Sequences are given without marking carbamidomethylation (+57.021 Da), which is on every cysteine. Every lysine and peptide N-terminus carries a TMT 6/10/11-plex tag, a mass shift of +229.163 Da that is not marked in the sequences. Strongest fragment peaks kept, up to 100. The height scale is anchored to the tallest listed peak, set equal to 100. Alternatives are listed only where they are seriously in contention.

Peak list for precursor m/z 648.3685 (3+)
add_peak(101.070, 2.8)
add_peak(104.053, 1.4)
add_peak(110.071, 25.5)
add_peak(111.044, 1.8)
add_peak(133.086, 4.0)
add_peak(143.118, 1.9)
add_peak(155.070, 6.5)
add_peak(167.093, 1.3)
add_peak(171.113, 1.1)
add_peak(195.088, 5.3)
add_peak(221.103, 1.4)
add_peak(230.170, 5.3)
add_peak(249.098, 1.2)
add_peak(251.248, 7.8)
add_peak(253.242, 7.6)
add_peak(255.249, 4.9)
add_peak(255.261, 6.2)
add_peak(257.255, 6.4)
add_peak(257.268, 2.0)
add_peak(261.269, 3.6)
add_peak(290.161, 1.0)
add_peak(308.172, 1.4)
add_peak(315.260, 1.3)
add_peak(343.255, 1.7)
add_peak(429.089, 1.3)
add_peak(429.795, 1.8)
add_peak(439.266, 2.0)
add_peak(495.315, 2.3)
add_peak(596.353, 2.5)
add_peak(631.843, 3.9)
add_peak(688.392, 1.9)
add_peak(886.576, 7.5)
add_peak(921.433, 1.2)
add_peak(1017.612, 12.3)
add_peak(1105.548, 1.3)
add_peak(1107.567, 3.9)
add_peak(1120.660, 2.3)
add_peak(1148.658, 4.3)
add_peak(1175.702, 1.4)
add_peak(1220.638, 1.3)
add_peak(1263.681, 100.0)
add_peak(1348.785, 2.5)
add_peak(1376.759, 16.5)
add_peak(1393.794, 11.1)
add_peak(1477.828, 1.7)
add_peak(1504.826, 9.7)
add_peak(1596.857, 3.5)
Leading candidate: LKGEMMDLQHGLL [very strong, 99%]
Modifications: only the fixed ones
Chemical formula: C80[13C]8H149N19[15N]2O23S2
Calculated monoisotopic mass: 1942.0786 Da
Mass error: +2.6 ppm
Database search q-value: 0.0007
Precursor neutral mass: 1942.084 Da
Order taken from the database: K2-E4, H10-L13
Identified fragments:
mz,ion
101.070,imm Q
104.053,imm M
110.071,imm H
143.118,int. GL-CO
167.093,int. HG-CO
171.113,int. GL
195.088,int. HG
230.170,tag ion
308.172,int. HGL
315.260,a(1)
343.255,b(1)
439.266,y(4)
886.576,b(4)
1017.612,b(5)
1120.660,a(6)
1148.658,b(6)
1263.681,b(7)
1376.759,b(8)
1504.826,b(9)

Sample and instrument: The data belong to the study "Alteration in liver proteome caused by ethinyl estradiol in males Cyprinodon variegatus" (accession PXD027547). The sample was sourced from Cyprinodon variegatus. Experimental condition: run type: fraction series; material: liver; sex: male; TMT mix: 5 ethinyl estradiol 100 ng/L pools and 5 solvent control (DMSO) pools; time: 7 days exposure. The proteins underwent trypsin digestion. What were the spectra measured on? LTQ Orbitrap Elite.